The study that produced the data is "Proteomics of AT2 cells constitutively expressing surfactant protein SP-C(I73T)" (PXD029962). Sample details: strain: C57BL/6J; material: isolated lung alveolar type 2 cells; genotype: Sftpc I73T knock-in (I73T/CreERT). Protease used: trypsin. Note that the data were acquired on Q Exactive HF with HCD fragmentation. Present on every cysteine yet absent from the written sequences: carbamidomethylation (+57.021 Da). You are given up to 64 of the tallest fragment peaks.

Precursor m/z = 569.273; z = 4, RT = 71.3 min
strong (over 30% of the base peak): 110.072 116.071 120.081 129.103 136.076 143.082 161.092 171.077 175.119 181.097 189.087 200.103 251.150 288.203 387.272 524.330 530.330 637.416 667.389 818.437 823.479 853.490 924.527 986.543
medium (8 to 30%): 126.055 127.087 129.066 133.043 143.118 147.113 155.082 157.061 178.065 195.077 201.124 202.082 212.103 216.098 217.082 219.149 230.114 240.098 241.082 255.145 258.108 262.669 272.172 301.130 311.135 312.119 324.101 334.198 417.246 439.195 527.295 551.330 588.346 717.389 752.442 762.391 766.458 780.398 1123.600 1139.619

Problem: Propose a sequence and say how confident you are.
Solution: TSNSTSEESDLHYADIHVLR (0.99)

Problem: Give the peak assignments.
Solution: y1+ (175.12), y2+ (288.20), y3+ (387.27), y4+ (524.33), y4++ (262.67), y5+ (637.42), y6+ (752.44), y7+ (823.48), y8+ (986.54), y9+ (1123.60), b2+ (189.09), b2-H2O+ (171.08), a2+ (161.09), imm. H (110.07), imm. Y (136.08)

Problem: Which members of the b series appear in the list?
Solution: b2.